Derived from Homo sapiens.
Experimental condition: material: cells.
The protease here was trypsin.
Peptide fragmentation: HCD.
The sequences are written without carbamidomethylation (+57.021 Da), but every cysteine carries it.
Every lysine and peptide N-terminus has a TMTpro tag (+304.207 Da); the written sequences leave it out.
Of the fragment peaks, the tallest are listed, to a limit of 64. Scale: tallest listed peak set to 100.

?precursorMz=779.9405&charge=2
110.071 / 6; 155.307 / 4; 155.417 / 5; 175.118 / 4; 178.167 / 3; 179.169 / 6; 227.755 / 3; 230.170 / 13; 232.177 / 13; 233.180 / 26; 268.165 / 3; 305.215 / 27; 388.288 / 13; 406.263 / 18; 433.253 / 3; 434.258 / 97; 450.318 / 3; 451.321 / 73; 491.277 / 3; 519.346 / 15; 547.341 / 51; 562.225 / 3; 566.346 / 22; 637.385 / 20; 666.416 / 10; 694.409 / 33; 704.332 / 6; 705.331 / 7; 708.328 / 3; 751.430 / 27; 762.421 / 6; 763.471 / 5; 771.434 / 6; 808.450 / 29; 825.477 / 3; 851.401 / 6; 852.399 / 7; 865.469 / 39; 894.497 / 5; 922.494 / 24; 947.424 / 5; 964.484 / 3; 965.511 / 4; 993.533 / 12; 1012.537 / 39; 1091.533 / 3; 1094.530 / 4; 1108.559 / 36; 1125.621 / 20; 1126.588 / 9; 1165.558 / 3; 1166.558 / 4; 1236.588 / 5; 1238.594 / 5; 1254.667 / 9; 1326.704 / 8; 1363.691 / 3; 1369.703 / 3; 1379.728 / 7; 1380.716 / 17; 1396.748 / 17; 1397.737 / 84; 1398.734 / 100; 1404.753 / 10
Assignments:
y1 +K	451.32
y2 +D	566.35
y3 +A	637.39
y6 +GGN	865.47
y7 +F	1012.54
y8 +I	1125.62
b1 +E	434.26
b2 +I	547.34
b3 +F	694.41
b4 +G	751.43
b5 +G	808.45
b6 +N	922.49
b7 +A	993.53
b8 +D	1108.56
b8-NH3	1091.53
a1	406.26
a2	519.35
a3	666.42
a6	894.50
intact tag	305.22
Proposed peptides: {"EIFGGNADK": "99%"}
Mods: only the fixed ones
Calculated monoisotopic mass: 1557.8648 Da
Matched intensity: 57%
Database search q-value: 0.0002
Measured neutral mass: 1557.866 Da